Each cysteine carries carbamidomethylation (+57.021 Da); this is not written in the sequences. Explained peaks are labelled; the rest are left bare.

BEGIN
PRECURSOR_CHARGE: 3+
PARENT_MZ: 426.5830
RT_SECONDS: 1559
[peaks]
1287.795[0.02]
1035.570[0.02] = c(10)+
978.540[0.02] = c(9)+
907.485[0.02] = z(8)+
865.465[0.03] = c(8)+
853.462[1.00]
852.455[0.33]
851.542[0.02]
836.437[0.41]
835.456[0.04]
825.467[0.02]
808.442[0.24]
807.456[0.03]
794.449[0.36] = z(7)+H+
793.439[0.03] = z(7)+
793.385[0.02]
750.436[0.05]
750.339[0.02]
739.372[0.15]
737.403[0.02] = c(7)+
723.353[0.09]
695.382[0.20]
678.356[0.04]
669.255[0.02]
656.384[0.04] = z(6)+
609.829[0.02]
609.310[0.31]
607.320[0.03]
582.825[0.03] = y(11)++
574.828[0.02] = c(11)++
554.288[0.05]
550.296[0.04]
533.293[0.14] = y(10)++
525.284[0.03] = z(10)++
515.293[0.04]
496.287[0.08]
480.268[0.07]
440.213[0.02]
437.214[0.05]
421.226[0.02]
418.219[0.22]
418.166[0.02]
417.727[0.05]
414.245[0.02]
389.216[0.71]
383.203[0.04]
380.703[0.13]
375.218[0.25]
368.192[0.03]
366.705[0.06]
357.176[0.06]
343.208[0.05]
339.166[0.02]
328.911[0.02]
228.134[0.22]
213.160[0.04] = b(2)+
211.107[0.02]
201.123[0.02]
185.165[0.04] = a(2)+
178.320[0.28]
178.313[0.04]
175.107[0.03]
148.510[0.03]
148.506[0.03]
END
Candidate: LVAANHNQLGLK 0.90
Modifications: none; Chemical formula: C56H96N18O16; Theoretical neutral mass: 1276.7252 Da; Error: +1.6 ppm; Backbone bonds with an ion: 10 of 11; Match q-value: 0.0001; Observed mass: 1276.727 Da; Order not fixed by the main ion series: none
Another precursor seems to contribute: LNELHAVG (2+, m/z 426.73): y(2)+ 175.107, b(2)+ 228.134, b(3)+ 357.176, y(4)+ 383.203, y(5)+ 496.287, b(5)+ 607.320, b(6)+ 678.356, y(7)+ 739.372

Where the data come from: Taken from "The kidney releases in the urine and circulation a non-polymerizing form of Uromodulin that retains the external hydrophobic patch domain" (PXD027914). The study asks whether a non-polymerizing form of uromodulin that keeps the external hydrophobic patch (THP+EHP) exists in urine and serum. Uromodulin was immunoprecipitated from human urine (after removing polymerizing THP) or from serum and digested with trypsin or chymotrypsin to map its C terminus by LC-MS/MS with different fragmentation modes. Sample details: organism: Homo sapiens; method: Orbitrap Fusion Lumos, trypsin digest, EThcD. Proteolytic enzyme: trypsin. Fragmented by EThcD.